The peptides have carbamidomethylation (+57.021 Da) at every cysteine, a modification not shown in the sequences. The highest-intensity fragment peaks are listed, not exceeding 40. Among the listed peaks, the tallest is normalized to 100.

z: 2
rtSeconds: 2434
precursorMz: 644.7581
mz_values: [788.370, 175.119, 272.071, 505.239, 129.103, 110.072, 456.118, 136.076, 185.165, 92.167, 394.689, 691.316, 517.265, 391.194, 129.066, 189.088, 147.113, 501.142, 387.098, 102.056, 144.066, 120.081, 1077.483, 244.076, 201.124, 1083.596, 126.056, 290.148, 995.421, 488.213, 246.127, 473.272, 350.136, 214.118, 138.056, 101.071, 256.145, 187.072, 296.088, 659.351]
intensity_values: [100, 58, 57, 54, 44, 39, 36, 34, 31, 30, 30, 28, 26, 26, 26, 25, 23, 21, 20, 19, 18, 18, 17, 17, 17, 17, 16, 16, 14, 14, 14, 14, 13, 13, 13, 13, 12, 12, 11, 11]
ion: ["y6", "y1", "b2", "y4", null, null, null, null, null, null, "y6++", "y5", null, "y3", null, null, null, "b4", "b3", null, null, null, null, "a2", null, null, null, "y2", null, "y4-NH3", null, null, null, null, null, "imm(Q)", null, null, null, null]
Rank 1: (pyro)-QCDNPWNTDR
Assignment confidence: 0.99
Elemental formula: C52H73N17O20S | Calculated monoisotopic mass: 1287.4938 Da | Explained intensity: 45% | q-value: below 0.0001 | Precursor neutral mass: 1287.502 Da | Stretches of unproven order: Q1-C2

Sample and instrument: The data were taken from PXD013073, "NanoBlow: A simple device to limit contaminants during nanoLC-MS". The analysed material came from Mus musculus. Recorded for this sample: material: brain tryptic digest; dose: 100 ng peptide injected. The digestion used trypsin. Spectra from Q Exactive, fragmentation method HCD.